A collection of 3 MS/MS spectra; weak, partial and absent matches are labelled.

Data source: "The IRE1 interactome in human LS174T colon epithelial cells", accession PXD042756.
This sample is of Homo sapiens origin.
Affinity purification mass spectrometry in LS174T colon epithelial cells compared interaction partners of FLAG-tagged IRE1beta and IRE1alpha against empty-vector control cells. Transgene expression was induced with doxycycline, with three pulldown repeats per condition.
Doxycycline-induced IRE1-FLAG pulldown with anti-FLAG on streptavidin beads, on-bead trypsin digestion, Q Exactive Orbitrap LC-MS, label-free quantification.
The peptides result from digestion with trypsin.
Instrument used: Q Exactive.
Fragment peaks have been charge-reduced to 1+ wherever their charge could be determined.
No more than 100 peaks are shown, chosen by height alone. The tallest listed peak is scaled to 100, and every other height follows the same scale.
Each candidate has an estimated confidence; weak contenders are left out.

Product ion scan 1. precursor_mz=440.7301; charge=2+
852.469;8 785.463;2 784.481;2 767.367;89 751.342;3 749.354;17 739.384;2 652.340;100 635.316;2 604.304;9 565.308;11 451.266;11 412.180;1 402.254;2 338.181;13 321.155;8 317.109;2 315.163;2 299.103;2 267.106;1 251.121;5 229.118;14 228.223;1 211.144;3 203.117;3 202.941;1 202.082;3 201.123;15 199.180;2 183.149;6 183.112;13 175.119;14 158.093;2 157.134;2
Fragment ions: y1 +R 175.12; y2 +Y 338.18; y3 +L 451.27; y4 +N 565.31; y5 +S 652.34; y6 +D 767.37; b2 +LD 229.12; y1-NH3 158.09; y2-NH3 321.16; y5-NH3 635.32; y6-H2O 749.35; b4-H2O 412.18; a2 201.12; internal SN 202.08; internal DSN 317.11
Ranked matches:
1. LDSNLYR (99%)

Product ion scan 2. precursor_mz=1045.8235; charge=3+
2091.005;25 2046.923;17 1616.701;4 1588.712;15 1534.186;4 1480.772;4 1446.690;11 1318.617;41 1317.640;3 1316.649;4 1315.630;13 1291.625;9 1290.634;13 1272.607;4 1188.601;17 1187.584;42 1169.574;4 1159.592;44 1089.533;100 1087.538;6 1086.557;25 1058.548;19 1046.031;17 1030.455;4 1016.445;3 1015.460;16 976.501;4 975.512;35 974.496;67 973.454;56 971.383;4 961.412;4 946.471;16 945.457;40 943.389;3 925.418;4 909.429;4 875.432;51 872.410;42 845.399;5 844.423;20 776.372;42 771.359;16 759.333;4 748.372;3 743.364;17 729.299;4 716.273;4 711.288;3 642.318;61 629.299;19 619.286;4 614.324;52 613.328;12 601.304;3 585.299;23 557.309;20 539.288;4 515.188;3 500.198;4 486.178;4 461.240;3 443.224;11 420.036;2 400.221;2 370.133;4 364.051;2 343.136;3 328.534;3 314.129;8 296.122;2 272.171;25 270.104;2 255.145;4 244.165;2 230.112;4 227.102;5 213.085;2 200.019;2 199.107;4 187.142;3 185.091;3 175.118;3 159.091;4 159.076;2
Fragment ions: y1 +R 175.12; y2 +P 272.17; y5 +PS(fo)T 585.30; y6 +G 642.32; y7 +E 771.36; y8 +T 872.41; y9 +T 973.45; y10 +L 1086.56; y11 +T 1187.58; y12 +M 1318.62; y13 +Q 1446.69; y19 2046.92; b4 443.22; b5 +W 629.30; b6 +F 776.37; b7 +V 875.43; b8 +V 974.50; b9 +D 1089.53; b11 +PE 1315.63; b14 +SGE 1588.71; b15²⁺ +T 845.40; b16²⁺ +Q 909.43; y2-NH3 255.15; y19-NH3²⁺ 1015.46; b6-NH3 759.33; b10-NH3 1169.57; b18-H2O²⁺ 1016.45; a5 601.30; a6 748.37; internal DP-CO 185.09; internal TP 199.11; internal DP 213.09; internal PE 227.10; internal TQ 230.11; internal FVVD 461.24; internal PESGE 500.20; W immonium 159.09
Ranked matches:
1. KQDAWFVVDPESGETQMTLTTEGPS(fo)TPR (35%)
2. KQDAWFVVDPESGETQMTLTTEGPST(fo)PR (20%)
3. KQDAWFVVDPESGETQMTLTT(fo)EGPSTPR (20%)
4. KQDAWFVVDPESGETQMT(fo)LTTEGPSTPR (5%)
The site of the modification is ambiguous.

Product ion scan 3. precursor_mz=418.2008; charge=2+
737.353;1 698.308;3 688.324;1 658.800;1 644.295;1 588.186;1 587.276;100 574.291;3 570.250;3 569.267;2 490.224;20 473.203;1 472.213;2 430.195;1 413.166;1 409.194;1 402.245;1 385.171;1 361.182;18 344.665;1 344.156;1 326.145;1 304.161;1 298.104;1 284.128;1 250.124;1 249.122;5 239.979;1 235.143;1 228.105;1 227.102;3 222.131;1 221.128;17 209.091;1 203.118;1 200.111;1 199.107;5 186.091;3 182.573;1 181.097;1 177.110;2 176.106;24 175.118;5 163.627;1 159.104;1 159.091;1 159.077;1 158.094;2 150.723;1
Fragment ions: y1 +R 175.12; y2 +E 304.16; y3 +G 361.18; y4 +E 490.22; y5 +P 587.28; y6 +T 688.32; y6²⁺ 344.67; b2 +FT 249.12; y1-NH3 158.09; y3-NH3 344.16; y4-H2O 472.21; y4-NH3 473.20; y5-H2O 569.27; y5-NH3 570.25; a2 221.13; precursor-H2O²⁺ 409.19; internal TP-H2O 181.10; internal TP 199.11; internal PE-H2O 209.09; internal PE 227.10; internal TPEG 385.17; internal PEGE 413.17; internal TP isotope 200.11; a2 isotope 222.13; internal PE isotope 228.11; b2 isotope 250.12
Ranked matches:
1. FTPEGER (99%)